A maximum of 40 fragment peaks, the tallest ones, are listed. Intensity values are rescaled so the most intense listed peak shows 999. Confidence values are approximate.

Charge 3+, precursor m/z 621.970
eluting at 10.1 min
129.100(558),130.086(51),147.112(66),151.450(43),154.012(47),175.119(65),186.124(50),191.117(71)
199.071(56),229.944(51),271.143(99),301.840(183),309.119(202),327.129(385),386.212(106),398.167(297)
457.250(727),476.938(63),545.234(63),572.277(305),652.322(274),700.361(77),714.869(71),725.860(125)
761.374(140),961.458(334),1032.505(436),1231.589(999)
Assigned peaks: 175.12 = y1 +R; 386.21 = y3 +PN; 457.25 = y4 +A; 572.28 = y5 +D; 700.36 = y6 +K; 961.46 = y9 +SSS; 1032.51 = y10 +A; 1231.59 = y12 +AQ; 199.07 = b2-NH3; 327.13 = b3-NH3; 398.17 = b4-NH3; 545.23 = b5-NH3
Top hit: QSQAFAAQASSSKDAPNR, probability 0.90
Mods: none; Elemental formula: C76H122N26O29; Calculated mass: 1862.8871 Da; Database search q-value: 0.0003; Species: Sordaria macrospora; Measured neutral mass: 1862.888 Da; Order taken from the database: Q1-A6, A7-Q8, P16-N17

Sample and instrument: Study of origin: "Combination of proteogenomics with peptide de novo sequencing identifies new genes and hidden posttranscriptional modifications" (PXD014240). Species of origin: Sordaria macrospora. Recorded for this sample: strain: R19027 (wild type); genotype: wild type; genome: PRJNA391581; material: mycelium; time: 7 days; medium: BMM liquid medium; method: trypsin digestion, pH 8. The protease here was trypsin.